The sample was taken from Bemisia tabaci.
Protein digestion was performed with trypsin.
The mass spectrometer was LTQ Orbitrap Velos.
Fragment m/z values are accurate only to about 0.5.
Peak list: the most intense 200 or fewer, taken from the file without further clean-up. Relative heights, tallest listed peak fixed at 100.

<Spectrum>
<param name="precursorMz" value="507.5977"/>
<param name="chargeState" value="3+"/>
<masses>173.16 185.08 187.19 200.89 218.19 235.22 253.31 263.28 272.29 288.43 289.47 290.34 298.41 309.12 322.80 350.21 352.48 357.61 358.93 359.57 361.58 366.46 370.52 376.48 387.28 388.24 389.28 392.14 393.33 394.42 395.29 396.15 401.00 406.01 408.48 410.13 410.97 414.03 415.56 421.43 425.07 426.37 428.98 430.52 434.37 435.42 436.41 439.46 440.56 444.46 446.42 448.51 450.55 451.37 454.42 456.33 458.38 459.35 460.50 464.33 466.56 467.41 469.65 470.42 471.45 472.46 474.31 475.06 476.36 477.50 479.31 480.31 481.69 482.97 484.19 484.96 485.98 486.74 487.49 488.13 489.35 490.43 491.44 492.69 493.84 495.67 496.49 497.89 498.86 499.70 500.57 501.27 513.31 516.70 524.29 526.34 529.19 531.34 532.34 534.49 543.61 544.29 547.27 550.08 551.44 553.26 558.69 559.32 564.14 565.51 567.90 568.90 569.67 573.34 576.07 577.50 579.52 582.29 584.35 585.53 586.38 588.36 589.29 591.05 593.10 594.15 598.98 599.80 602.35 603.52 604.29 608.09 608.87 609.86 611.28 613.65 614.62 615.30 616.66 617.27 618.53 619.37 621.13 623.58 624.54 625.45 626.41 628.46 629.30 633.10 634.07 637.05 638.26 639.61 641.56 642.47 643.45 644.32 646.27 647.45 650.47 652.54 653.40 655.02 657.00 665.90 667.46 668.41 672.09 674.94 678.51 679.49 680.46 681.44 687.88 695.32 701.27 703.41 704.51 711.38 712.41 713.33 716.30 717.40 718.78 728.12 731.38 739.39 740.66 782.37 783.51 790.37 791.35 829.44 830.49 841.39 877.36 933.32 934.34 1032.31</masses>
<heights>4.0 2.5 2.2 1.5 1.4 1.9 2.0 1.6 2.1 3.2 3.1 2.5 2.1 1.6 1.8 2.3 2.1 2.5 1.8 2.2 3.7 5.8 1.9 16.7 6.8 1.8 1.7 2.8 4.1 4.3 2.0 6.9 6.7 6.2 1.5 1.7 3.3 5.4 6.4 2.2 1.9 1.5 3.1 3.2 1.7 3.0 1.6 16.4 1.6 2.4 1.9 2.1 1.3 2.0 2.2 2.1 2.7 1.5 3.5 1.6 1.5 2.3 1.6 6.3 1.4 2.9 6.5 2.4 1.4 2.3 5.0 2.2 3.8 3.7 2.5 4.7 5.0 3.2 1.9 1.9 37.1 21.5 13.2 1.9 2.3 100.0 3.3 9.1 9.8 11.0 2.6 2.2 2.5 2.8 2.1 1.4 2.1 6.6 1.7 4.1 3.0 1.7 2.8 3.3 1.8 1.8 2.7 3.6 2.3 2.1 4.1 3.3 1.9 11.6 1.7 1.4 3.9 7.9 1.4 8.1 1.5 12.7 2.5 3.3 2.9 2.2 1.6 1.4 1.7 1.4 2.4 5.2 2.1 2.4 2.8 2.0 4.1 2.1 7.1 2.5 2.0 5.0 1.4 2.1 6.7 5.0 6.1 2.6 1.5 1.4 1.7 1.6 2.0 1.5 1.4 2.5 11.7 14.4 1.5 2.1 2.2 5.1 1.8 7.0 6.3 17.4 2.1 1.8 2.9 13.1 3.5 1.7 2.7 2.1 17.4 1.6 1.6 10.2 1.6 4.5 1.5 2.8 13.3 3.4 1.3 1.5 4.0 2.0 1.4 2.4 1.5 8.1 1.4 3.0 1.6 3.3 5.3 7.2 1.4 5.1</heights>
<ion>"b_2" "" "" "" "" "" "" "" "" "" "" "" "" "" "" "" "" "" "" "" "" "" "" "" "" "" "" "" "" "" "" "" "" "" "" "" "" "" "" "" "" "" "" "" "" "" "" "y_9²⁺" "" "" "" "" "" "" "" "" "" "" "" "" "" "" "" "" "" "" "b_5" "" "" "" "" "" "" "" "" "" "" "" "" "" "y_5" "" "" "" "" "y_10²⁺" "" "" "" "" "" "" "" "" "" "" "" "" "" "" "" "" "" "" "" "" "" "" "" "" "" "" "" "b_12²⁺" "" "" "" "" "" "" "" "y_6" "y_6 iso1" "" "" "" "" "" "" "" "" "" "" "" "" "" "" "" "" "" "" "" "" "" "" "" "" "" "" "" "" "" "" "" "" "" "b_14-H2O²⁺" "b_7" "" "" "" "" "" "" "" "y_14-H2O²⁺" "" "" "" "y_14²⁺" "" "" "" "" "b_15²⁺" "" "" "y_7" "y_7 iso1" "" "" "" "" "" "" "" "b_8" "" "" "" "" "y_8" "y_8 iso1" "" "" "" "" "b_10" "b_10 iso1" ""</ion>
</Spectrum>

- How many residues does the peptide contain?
  Length: 16 residues.

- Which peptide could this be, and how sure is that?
  TADVSGLSSDVLSAAK, probability 0.99

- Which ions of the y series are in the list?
  y5, y6, y7, y8, y9, y10 and y14.

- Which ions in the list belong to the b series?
  b2, b5, b7, b8, b10, b12 and b15.

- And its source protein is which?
  NAC-A/B domain-containing protein (BEMITA_LOCUS4338, A0A9P0F233), residues 143 to 158 (shared; other genes: 1).

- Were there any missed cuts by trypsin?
  Count: 0.